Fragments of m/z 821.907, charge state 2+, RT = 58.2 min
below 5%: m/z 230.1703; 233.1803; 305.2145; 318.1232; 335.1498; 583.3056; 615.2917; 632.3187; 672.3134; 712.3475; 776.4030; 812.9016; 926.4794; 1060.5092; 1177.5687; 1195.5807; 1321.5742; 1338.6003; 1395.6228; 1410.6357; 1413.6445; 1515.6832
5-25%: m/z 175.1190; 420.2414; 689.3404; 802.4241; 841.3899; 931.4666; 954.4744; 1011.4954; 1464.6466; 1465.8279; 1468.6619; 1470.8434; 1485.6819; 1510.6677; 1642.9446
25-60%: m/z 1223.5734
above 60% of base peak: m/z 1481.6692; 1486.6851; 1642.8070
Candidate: (+304.21)-DYEEIGPSIC(+57.02)R
Confidence in the match: 0.99
Calculated mass: 1641.7993 Da; Matched intensity: 52%; Bond coverage: 9 of 10; Order not shown by the fragments: P7-S8
Identified fragments: 175.1190 y1; 335.1498 y2; 632.3187 y5; 689.3404 y6; 802.4241 y7; 931.4666 y8; 1060.5092 y9; 1223.5734 y10; 420.2414 b1; 583.3056 b2; 712.3475 b3; 841.3899 b4; 954.4744 b5; 1011.4954 b6; 1195.5807 b8; 318.1232 y2-NH3; 615.2917 y5-NH3; 672.3134 y6-NH3; 1177.5687 b8-H2O; 926.4794 a5; 812.9016 prec-H2O^2+; 1642.8070 prec; 305.2145 tag ion

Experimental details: Derived from Rattus norvegicus. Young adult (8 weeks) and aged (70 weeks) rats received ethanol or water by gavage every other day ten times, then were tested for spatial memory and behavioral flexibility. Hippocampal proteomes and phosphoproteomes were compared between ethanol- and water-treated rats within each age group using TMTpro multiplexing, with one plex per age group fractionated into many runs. Conditions of this sample: material: hippocampus; time: young adult (8 weeks old at start); tmt mix: ethanol gavage and water gavage rats; fraction: 11. Enzyme: trypsin. Instrument used: Q Exactive HF.